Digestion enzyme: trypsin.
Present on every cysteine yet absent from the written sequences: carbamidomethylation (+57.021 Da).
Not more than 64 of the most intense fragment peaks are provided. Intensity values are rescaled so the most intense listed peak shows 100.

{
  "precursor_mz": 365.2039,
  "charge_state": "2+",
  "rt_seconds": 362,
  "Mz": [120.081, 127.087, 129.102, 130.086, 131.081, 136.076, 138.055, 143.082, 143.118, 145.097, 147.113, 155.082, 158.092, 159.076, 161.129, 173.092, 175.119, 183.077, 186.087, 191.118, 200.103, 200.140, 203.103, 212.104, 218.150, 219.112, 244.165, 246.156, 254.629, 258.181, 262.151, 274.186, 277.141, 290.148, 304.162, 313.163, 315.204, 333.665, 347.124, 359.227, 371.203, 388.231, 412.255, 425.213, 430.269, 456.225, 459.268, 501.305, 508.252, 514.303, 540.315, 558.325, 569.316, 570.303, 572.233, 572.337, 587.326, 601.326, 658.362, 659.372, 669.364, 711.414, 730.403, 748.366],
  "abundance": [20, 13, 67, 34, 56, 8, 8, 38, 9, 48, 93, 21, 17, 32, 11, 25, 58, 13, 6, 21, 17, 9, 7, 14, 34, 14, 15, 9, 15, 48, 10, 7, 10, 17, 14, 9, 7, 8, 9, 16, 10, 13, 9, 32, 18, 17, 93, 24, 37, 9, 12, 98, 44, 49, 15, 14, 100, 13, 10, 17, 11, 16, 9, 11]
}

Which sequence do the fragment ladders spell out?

The neutral mass calculated from the precursor m/z 365.2039 and charge 2+ is 728.393 Da.

y ions, from the C-terminus, starting at water plus a proton (19.018):
y1 175.119: +156.101 = R
y2 274.186: +99.067 = V
y3 388.231: +114.045 = N
y4 459.268: +71.037 = A
y5 587.326: +128.058 = Q
y6 658.362: +71.036 = A
The last y ion falls 71.04 short of MH+, which corresponds to A

From a start of one proton (1.007), the b ions read from the N-terminal end:
b2 143.082: +142.075 = possibly A + A
b? 456.225: +313.143 = a gap, left open
From the last b ion to the whole peptide (MH+ - H2O): 255.16 = possibly R + V

The peptide AAQANVR is the match, with a theoretical mass of 728.393 Da.

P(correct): 99%
Fragment annotation: 175.119 y1, 274.186 y2, 388.231 y3, 459.268 y4, 587.326 y5, 658.362 y6, 143.082 b2, 456.225 b5, 158.092 y1-NH3, 371.203 y3-NH3, 570.303 y5-NH3